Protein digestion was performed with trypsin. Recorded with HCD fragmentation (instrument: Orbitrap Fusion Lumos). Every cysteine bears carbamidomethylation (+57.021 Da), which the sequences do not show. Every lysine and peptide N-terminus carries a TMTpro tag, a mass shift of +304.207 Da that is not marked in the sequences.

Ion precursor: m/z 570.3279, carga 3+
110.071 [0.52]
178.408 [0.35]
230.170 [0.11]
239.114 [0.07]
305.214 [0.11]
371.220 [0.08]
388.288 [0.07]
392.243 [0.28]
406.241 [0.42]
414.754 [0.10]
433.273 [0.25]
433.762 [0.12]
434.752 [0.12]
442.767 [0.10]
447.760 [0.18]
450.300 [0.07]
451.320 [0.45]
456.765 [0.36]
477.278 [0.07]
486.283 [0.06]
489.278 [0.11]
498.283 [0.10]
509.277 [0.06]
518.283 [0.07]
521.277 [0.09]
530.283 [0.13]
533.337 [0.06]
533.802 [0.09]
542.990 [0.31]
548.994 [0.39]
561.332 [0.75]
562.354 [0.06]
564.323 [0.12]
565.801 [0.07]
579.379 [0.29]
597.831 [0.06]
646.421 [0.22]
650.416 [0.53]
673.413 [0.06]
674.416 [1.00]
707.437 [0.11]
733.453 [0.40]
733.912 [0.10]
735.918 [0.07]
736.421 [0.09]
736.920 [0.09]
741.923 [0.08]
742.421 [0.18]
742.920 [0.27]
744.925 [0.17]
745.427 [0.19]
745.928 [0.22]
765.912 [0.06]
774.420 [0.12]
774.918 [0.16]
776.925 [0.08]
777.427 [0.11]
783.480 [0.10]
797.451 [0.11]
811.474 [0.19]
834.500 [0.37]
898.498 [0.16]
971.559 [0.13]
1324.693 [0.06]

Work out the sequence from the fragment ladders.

Precursor neutral mass is 1707.962 Da (m/z 570.3279, charge state 3+).

For the y series, read from the C-terminus and start from water plus a proton (19.018):
y1 451.320: +432.302 = K(+304.21)
y2 579.379: +128.059 = Q
y3 650.416: +71.037 = A
y4 797.451: +147.035 = M(+15.99)
y5 898.498: +101.047 = T
Spacing between the final y ion and MH+: 810.47 = a gap, not read here

Here is the b series, read from the N-terminus and starting from a proton (1.007):
b1 433.273: +432.266 = Q with the terminal +304.21
b2 561.332: +128.059 = Q
b3 674.416: +113.084 = L/I
b4 811.474: +137.058 = H

The matched peptide is QQLHTM(+15.99)AQK, calculated mass 1707.959 Da. The steps do not tell L from I, so the letters chosen there are not shown by the ladders.

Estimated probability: 0.99
Matched peaks:
y1	451.320
y2	579.379
y3	650.416
y4	797.451
y5	898.498
y6(2+)	518.283
b1	433.273
b2	561.332
b3	674.416
b4	811.474
b4(2+)	406.241
b5(2+)	456.765
b6(2+)	530.283
b7(2+)	565.801
y2-NH3	562.354
y4-CH4SO	733.453
y5-CH4SO	834.500
y6-CH4SO	971.559
y6-CH4SO(2+)	486.283
y6-H2O(2+)	509.277
b5-H2O(2+)	447.760
b6-H2O(2+)	521.277
a2	533.337
a3	646.421
a4	783.480
prec-CH4SO(3+)	548.994
prec-H2O(3+)	564.323
internal-HT	239.114
imm(H)	110.071
whole tag	305.214